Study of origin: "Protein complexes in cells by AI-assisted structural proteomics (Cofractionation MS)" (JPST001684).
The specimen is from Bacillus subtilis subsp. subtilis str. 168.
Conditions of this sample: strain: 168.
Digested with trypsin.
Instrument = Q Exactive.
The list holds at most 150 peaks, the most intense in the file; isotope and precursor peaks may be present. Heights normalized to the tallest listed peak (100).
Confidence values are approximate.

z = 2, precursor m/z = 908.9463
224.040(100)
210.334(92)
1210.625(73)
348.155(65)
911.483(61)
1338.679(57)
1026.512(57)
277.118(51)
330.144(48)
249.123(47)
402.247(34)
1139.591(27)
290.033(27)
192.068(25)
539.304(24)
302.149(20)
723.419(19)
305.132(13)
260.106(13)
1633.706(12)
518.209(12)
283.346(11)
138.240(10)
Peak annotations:
402.247,y4
539.304,y5 +H
723.419,y7 +AL
911.483,y9 +GM
1026.512,y10 +N(deam)
1139.591,y11 +L
1210.625,y12 +A
1338.679,y14 +GA
277.118,b2 +EF
348.155,b3 +A
330.144,b3-H2O
518.209,b5-H2O
249.123,a2
260.106,AMG internal
Sequence: EFAMGAALN(deam)GMALHGGLR, probability 0.99
Formula: C78H125N23O23S2
Calculated mass: 1815.8760 Da
Mass error: +1.1 ppm
Intensity explained: 66%
Cleavages seen: 10 of 17
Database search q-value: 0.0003
Protein match: Transketolase (tkt, P45694)
Organism: Bacillus subtilis
Observed mass: 1815.878 Da
Order taken from the database: E1-F2, G5-A6, G10-M11, A12-L13, G15-R18